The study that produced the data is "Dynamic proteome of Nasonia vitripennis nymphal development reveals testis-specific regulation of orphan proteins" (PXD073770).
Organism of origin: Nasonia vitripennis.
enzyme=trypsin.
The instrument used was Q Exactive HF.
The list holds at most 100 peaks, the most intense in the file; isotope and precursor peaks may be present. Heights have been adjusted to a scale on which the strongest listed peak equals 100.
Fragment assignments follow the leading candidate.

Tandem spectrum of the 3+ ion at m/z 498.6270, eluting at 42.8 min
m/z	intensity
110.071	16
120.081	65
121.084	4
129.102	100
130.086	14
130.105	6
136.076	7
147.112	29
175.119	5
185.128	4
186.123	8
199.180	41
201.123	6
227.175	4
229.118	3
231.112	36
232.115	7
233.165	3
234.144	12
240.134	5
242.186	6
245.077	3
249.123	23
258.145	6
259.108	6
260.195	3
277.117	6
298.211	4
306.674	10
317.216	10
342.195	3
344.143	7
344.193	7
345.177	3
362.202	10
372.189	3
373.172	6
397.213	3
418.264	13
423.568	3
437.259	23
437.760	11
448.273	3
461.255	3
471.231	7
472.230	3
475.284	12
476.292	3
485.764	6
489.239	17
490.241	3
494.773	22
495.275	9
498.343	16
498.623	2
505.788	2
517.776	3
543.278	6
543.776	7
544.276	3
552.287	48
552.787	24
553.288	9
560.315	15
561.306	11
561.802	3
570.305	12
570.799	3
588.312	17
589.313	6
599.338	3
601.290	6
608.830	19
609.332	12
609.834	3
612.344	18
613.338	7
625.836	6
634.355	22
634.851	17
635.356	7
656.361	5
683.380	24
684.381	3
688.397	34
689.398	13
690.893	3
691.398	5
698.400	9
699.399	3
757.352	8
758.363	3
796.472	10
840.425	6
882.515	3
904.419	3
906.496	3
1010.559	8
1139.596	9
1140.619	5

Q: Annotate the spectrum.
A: y1 at 147.112, y2 at 234.144, y3 at 362.202, y4 at 475.284, y5 at 612.344, y5++ at 306.674, y6 at 683.380, y6++ at 342.195, y7 at 796.472, y8++ at 448.273, y9 at 1010.559, y9++ at 505.788, y10 at 1139.596, y10++ at 570.305, y11++ at 634.355, y12++ at 690.893, b2 at 227.175, b5 at 599.338, b6 at 698.400, b8 at 882.515, y1-H2O at 129.102, y1-NH3 at 130.086, y3-H2O at 344.193, y3-NH3 at 345.177, y10-H2O++ at 561.306, y11-NH3++ at 625.836, a2 at 199.180, prec+++ at 498.623, int. EDV at 344.143, int. KED at 373.172, immonium H at 110.071, y1-H2O iso1 at 130.105, y11++ iso1 at 634.851, y11++ iso2 at 635.356, y6 iso1 at 684.381, b6 iso1 at 699.399

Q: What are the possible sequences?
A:
1. LLKEDVLAHIQSK: high, 99%
Likely co-fragmented peptide: RTGSSVFSM(ox)FTQK/3 at m/z 497.91, with b5 at 489.239, b6 at 588.312, y6 at 757.352, y7 at 904.419